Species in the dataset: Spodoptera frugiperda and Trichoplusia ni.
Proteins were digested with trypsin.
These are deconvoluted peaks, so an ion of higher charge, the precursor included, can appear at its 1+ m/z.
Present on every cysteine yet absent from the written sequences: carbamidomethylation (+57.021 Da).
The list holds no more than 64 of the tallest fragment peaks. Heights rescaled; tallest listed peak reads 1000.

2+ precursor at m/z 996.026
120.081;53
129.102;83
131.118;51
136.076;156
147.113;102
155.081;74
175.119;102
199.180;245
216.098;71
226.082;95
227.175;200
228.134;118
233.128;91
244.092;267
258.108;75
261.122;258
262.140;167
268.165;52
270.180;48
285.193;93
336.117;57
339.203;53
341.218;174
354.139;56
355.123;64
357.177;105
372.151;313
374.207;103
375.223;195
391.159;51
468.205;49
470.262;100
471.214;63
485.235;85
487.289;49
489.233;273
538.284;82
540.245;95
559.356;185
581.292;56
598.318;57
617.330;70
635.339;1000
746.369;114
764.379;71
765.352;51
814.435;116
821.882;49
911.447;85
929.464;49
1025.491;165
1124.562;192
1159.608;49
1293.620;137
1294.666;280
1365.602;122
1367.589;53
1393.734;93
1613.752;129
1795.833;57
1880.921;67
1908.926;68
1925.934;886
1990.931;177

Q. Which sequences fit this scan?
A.
1. LLNEQVGIVNFEPYLDK | 0.99

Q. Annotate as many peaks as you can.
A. 120.081 imm F, 129.102 y1-H2O, 136.076 imm Y, 147.113 y1, 199.180 a2, 216.098 int(NE-CO), 226.082 int(NE-H2O), 227.175 b2, 228.134 int(LN), 233.128 int(PY-CO), 244.092 int(NE), 258.108 int(EQ), 261.122 int(PY), 262.140 y2, 270.180 int(VGI), 341.218 b3, 354.139 int(NEQ-H2O), 357.177 int(LNE), 372.151 int(NEQ), 374.207 int(PYL), 375.223 y3, 391.159 int(NFE), 470.262 b4, 485.235 int(LNEQ), 489.233 int(PYLD), 538.284 y4, 581.292 b5-NH3, 598.318 b5, 617.330 y5-H2O, 635.339 y5, 746.369 y6-H2O, 764.379 y6, 911.447 y7, 1025.491 y8, 1124.562 y9, 1294.666 y11, 1393.734 y12

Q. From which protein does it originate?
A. Coatomer subunit alpha (LOC118270806, A0A9R0DV21, Spodoptera frugiperda), residues 958 to 974 (not unique: other genes encoding it, 1).

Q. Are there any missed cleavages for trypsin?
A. None.

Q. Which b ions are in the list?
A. b2, b3, b4 and b5.

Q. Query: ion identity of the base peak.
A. The peak at m/z 635.339 comes from y5, that is, the last 5 residues (PYLDK), charge 1+.